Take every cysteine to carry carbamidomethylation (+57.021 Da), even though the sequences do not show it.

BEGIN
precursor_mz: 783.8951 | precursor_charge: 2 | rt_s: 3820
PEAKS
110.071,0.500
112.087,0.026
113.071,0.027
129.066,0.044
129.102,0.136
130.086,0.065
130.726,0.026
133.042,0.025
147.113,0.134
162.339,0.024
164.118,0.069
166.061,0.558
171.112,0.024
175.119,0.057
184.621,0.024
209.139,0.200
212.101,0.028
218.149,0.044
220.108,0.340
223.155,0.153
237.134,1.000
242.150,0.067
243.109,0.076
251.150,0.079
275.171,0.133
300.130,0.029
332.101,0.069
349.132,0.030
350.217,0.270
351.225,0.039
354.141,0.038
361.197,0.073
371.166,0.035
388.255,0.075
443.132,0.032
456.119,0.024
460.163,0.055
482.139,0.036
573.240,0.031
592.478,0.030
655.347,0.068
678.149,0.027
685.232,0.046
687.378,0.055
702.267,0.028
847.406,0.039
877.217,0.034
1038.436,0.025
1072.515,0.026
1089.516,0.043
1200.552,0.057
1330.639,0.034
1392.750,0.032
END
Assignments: y1 +K = 147.11 | y2 +A = 218.15 | y3 +G = 275.17 | y4 +I = 388.26 | y7 +GNQ = 687.38 | y8 +C = 847.41 | y11 +GGQ = 1089.52 | y13 +IQ = 1330.64 | b2 +VH = 237.13 | b3 +I = 350.22 | y1-H2O = 129.10 | y1-NH3 = 130.09 | y12-NH3 = 1200.55 | a2 = 209.14 | internal-GA = 129.07 | internal-IG = 171.11 | internal-HI-CO = 223.16 | internal-IQ = 242.15 | internal-NQ = 243.11 | internal-HI = 251.15 | internal-GNQ = 300.13 | internal-CGN = 332.10 | internal-QGGQ = 371.17 | internal-QCGN = 460.16 | H immonium = 110.07 | C(cam) immonium = 133.04
Possible identities:
#1 VHIQGGQCGNQIGAK (secure)
Calculated monoisotopic mass: 1565.7733 Da
Intensity explained: 66%
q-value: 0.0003
Protein: Tubulin beta-1/beta-2 chain (TUBB1, P04690)
Species: Chlamydomonas reinhardtii
Neutral mass: 1565.776 Da
Specificity: one end was not made by the enzyme
Residues whose order the peaks leave open: V1-H2, G5-Q7, G9-Q11

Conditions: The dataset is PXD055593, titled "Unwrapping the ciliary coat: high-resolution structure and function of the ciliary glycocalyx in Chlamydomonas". In terms of species, the sample is from Chlamydomonas reinhardtii. The digesting enzyme was trypsin. The mass spectrometer used was Q Exactive HF, with HCD as the fragmentation method.